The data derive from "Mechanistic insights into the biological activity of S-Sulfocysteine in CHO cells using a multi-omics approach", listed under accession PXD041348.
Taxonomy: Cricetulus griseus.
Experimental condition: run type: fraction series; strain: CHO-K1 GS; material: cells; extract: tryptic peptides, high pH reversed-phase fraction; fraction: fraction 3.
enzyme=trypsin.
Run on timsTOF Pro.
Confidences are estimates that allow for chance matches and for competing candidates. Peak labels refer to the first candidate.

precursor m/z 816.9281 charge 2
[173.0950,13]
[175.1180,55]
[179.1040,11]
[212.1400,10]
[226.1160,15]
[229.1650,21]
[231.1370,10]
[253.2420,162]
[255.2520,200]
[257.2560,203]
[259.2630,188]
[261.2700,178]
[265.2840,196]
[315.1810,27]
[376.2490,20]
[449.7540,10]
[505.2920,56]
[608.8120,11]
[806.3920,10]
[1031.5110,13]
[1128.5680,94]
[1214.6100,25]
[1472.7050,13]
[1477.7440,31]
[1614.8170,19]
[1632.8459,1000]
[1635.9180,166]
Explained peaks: 1632.8459 [parent] | 1128.5680 [y10] | 505.2920 [b2] | 175.1180 [y1] | 1214.6100 [b9] | 376.2490 [b1] | 1031.5110 [y9] | 806.3920 [y7]
Putative peptide: [+304.2071]-AEPPQAMNALMR
Assignment confidence: strong
Mods: a TMTpro tag on the N-terminus
Formula: C63[13C]7H118N18[15N]2O20S2
Theoretical neutral mass: 1631.8448 Da
Precursor mass error: -1.9 ppm
Share of listed intensity explained: 46%
Bond coverage: 6 of 11
Measured neutral mass: 1631.842 Da